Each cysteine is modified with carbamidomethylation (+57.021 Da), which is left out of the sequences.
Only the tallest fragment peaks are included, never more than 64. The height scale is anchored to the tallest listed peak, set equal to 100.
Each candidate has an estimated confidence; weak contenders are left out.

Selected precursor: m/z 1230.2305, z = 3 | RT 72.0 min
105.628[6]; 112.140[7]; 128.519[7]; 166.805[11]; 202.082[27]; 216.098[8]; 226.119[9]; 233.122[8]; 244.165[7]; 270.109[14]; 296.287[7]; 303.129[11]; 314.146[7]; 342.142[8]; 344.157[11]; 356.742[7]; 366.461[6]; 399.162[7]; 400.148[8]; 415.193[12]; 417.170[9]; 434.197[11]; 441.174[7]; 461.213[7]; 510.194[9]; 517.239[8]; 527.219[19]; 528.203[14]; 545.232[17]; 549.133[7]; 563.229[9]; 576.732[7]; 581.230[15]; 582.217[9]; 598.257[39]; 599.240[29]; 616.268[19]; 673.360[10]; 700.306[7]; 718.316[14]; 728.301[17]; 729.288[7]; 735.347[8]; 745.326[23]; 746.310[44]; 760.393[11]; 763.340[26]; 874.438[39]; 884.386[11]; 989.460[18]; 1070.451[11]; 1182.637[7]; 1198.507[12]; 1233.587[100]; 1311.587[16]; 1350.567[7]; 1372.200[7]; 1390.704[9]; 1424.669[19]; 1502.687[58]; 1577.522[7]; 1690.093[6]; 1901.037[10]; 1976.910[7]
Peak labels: y11 at 1233.587, y14 at 1502.687, b8-NH3 at 746.310, b7-H2O at 598.257, y8 at 874.438, b7-NH3 at 599.240, b2 at 202.082, b8 at 763.340, b8-H2O at 745.326, b6-H2O at 527.219, b7 at 616.268, y9 at 989.460, b6 at 545.232, PGD internal at 270.109, b6-NH3 at 528.203, TGGQ internal at 344.157, y7 at 760.393, b3 at 303.129, y6 at 673.360, b5 at 417.170, PQ internal at 226.119, a6 at 517.239, b5-NH3 at 400.148, b4-H2O at 342.142, a8 at 735.347, NT internal at 216.098, GGQA internal at 314.146, b5-H2O at 399.162
Proposed sequence: SNTGGQAFPQCVFDHWQILPGDPFDNSSRPSQV 90%
Mods: only the fixed ones | Molecular formula: C162H234N46O52S | Precursor mass error: -2.8 ppm | Share of listed intensity explained: 64% | From protein: Elongation factor 2 (EEF2, P13639) | Location: 802-834 | Protein's organism: Homo sapiens | Observed mass: 3687.670 Da

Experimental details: The biological material was derived from Homo sapiens. Sample details: clinical group: histologically normal; time: adult; material: monocytes; extract: basic reversed-phase peptide fractionation; method: basic reversed-phase fractionation, LTQ Orbitrap Velos; fraction: 01. These are HCD spectra.